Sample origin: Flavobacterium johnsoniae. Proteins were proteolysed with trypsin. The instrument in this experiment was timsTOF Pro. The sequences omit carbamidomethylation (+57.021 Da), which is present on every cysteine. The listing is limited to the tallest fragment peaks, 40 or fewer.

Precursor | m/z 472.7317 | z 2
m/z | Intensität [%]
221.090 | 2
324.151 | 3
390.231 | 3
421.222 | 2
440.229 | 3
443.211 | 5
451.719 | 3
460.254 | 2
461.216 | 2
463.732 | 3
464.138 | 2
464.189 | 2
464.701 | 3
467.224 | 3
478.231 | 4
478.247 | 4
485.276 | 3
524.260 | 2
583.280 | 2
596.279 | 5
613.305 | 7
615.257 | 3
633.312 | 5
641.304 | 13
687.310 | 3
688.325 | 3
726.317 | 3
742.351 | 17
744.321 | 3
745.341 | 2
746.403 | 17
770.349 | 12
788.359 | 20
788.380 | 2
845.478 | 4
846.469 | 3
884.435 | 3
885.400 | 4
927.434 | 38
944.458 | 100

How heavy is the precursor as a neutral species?
943.449 Da, which is the difference m/z − 1.00728 multiplied by 2.

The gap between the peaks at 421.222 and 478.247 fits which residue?
The difference is 57.025, which corresponds to glycine (G), residue mass 57.021.

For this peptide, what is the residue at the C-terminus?
R = arginine.

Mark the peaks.
| m/z | ion |
|---|---|
| 467.224 | y3 |
| 687.310 | y5 |
| 788.359 | y6 |
| 421.222 | b3 |
| 478.247 | b4 |
| 641.304 | b5 |
| 770.349 | b6 |
| 461.216 | b4-NH3 |
| 742.351 | a6 |
| 463.732 | p-H2O 2+ |
| 944.458 | p |

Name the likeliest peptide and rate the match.
RTYGYER, high

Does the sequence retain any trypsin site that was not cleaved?
1 (after R1).

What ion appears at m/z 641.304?
m/z 641.304 is assigned as b5, that is, the first 5 residues (RTYGY), charge 1+.